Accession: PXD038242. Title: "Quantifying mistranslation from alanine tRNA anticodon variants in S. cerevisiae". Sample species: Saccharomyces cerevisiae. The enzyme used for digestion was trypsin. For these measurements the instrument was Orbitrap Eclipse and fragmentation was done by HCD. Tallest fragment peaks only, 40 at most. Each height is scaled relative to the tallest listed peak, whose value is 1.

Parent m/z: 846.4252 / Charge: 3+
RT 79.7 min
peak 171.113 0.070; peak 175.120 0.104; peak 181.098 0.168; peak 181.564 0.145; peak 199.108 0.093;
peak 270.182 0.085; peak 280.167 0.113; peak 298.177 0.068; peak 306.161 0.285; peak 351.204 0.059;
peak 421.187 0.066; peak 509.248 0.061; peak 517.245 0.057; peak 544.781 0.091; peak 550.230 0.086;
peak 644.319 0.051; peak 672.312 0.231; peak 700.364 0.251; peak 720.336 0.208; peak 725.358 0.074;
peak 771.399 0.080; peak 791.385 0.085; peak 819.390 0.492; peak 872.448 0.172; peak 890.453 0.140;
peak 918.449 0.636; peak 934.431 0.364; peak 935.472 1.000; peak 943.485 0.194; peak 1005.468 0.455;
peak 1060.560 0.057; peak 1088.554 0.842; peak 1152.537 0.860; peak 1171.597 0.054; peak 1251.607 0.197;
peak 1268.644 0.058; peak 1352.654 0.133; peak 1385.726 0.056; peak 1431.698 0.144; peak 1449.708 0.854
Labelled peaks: {"y9": 1152.537, "y12": 1449.708, "b9": 1088.554, "b8": 918.449, "y8": 1005.468, "y7": 934.431, "y2": 306.161, "b6": 672.312, "y5": 720.336, "y10": 1251.607, "internal-PT-H2O": 181.098, "y12-H2O": 1431.698, "a8": 890.453, "y11": 1352.654, "internal-PTV-H2O": 280.167, "y1": 175.120, "internal-PT": 199.108, "b9^2": 544.781, "y4": 550.230, "internal-VK(ac)": 270.182, "y12^2": 725.358, "internal-PT-CO": 171.113, "internal-PTV": 298.177, "y3": 421.187, "b5": 509.248, "b11-H2O": 1268.644, "a9": 1060.560, "b12": 1385.726, "a6": 644.319}
Best hit: HGSK(ac)GYFVK(ac)PTVFADVK(ac)EDMR, 0.90
Elemental formula: C115H173N29O34S; Precursor error: +4.6 ppm; Explained intensity: 72%; Bond coverage: 14 of 20; Taxon: Saccharomyces cerevisiae; Neutral mass: 2536.254 Da